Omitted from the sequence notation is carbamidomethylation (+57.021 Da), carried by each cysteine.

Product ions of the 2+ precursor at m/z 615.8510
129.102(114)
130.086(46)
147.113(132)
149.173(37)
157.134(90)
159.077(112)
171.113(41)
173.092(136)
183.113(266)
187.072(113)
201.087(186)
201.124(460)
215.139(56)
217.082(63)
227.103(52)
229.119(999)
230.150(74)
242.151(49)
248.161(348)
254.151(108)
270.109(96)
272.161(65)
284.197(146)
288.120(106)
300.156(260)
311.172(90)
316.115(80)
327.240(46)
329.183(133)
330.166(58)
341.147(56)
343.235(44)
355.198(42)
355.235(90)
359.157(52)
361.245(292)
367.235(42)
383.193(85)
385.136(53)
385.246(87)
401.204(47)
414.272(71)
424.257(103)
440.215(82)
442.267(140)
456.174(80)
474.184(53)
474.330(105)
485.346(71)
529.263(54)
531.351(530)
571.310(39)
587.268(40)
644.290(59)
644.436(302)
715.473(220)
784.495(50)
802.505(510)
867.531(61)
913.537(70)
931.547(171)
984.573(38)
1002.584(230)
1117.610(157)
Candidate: LDAESAIGLLTK (99%)
Modified residues: none | Chemical formula: C54H95N13O19 | Precursor mass error: +0.6 ppm | Share of listed intensity explained: 79% | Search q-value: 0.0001 | Species: Fusobacterium nucleatum | Measured neutral mass: 1229.687 Da | Order taken from the database: none
Annotated peaks:
129.102: y1-H2O
130.086: y1-NH3
147.113: y1
159.077: int(SA)
171.113: int(IG)
173.092: int(AE-CO)
187.072: int(DA)
201.087: int(AE)
201.124: a2
215.139: int(LT)
217.082: int(ES)
229.119: b2
230.150: y2-H2O
242.151: int(AIG)
248.161: y2
270.109: int(AES-H2O)
272.161: a3
284.197: int(IGL)
288.120: int(AES)
300.156: b3
316.115: int(DAE)
329.183: int(SAIG)
343.235: y3-H2O
355.235: int(AIGL)
359.157: int(AESA)
361.245: y3
385.246: int(GLLT)
401.204: int(ESAI)
474.330: y4
531.351: y5
587.268: b6
644.436: y6
715.473: y7
784.495: y8-H2O
802.505: y8
913.537: y9-H2O
931.547: y9
984.573: y10-H2O
1002.584: y10
1117.610: y11

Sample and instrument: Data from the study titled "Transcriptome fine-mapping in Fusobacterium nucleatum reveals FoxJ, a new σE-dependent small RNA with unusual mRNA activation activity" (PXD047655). Sample species: Fusobacterium nucleatum subsp. nucleatum ATCC 23726. Sample details: strain: ATCC 23726; material: cells; genome: NZ_CP028109.1. Digestion: trypsin. MS instrument: Orbitrap Fusion | fragmentation: HCD.